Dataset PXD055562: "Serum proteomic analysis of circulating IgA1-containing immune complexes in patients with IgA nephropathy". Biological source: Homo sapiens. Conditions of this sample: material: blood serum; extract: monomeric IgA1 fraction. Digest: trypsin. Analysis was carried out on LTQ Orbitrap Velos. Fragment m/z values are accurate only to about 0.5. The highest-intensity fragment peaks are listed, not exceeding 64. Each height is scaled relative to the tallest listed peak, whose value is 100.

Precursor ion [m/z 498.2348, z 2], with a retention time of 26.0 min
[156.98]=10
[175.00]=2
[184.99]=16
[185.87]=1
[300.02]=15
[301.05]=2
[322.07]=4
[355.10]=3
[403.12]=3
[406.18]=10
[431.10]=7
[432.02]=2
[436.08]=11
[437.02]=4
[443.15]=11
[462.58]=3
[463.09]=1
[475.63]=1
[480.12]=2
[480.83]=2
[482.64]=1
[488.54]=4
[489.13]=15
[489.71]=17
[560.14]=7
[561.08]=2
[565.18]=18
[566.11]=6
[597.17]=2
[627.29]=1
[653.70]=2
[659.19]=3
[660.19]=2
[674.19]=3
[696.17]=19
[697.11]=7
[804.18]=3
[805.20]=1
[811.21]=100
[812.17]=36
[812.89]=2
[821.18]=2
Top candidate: ALDMENFR
Confidence: firm
Mods: none; Formula: C42H66N12O14S; Theoretical neutral mass: 994.4542 Da; Error: +0.8 ppm; Explained intensity: 84%; Protein: Inter-alpha-trypsin inhibitor heavy chain H2 (ITIH2, P19823); Position in protein: 159-166; Taxon: Homo sapiens
Assigned peaks: a2 or y1-H2O 156.98, y1 175.00, b2 184.99, b3 300.02, y2 322.07, a4 403.12, y6++ 406.18, b4 431.10, b4 isotope 432.02, y3 436.08, y3 isotope 437.02, y7++ 462.58, parent-H2O++ 489.13, b5 560.14, b5 isotope 561.08, y4 565.18, y4 isotope 566.11, b6 674.19, y5 696.17, y5 isotope 697.11, b7-NH3 804.18, b7-NH3 isotope 805.20, y6 811.21, y6 isotope 812.17